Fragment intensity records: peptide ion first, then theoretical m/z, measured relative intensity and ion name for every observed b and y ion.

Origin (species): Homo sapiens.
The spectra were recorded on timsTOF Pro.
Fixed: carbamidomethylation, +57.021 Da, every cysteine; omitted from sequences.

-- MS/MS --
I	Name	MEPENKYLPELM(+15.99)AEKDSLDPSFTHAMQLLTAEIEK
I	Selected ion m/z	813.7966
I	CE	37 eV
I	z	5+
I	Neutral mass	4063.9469
M/Z;Intensity;Ion
965.983;1000;y17²⁺
908.469;736;y16²⁺
859.943;693;y15²⁺
1123.554;579;y20²⁺
589.319;536;y5
729.324;521;b6
892.387;507;b7
446.697;486;b7²⁺
1252.123;479;y22²⁺
389.239;450;y3
690.367;421;y6
816.427;407;y14²⁺
1005.471;307;b8
803.451;300;y7
692.369;279;y12²⁺
1246.671;243;y11
1175.634;179;y10
967.947;150;b16²⁺

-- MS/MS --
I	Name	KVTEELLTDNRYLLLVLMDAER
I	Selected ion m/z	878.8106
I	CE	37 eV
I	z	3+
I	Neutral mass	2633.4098
M/Z;Intensity;Ion
803.443;1000;y13²⁺
901.507;820;b15²⁺
844.965;626;b14²⁺
621.266;586;y5
1253.665;580;y21²⁺
490.226;573;y4
734.350;567;y6
375.199;553;y3
946.503;527;y8
1204.130;507;y20²⁺
1089.085;493;y18²⁺
788.422;427;b13²⁺
700.388;380;b6
1024.564;373;y17²⁺
1029.546;307;b9
572.298;247;b10²⁺
813.472;220;b7

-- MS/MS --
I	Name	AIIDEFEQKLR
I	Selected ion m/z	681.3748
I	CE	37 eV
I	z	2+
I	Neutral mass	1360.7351
M/Z;Intensity;Ion
673.399;1000;y5
1177.621;527;y9
949.510;515;y7
820.468;479;y6
416.298;473;y3
1064.537;468;y8
544.357;249;y4
689.350;213;b6